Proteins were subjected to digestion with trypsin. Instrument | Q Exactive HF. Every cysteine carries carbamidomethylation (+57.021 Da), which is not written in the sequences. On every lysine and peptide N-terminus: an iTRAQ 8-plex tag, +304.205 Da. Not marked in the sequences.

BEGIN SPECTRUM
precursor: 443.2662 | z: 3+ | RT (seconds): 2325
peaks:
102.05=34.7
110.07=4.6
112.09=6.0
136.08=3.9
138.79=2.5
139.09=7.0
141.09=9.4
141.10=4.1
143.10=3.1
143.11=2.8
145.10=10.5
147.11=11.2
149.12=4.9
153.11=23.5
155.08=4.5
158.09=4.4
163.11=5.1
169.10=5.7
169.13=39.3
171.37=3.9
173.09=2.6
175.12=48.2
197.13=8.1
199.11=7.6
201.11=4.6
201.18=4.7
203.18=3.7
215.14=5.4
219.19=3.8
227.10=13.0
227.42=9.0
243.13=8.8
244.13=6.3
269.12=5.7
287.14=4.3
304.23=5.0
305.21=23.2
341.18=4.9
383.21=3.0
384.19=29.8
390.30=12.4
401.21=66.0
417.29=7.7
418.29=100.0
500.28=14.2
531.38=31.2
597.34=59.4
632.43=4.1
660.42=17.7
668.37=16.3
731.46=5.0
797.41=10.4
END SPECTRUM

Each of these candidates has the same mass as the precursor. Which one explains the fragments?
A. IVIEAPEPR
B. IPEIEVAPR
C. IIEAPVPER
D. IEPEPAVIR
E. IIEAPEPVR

C, peptide IIEAPVPER.

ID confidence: very strong
Annotation: immonium E at 102.05; immonium R-NH3 at 112.09; y1-NH3 at 158.09; internal AP at 169.10; internal PV-CO at 169.13; y1 at 175.12; internal PV at 197.13; internal PE-CO at 199.11; y3^2 at 201.11; internal IE-CO at 215.14; internal PE at 227.10; internal IE at 243.13; y2-NH3 at 287.14; y3-H2O at 383.21; y3-NH3 at 384.19; y3 at 401.21; b1 at 418.29; y4 at 500.28; b2 at 531.38; y5 at 597.34; a3 at 632.43; b3 at 660.42; y6 at 668.37; b4 at 731.46; y7 at 797.41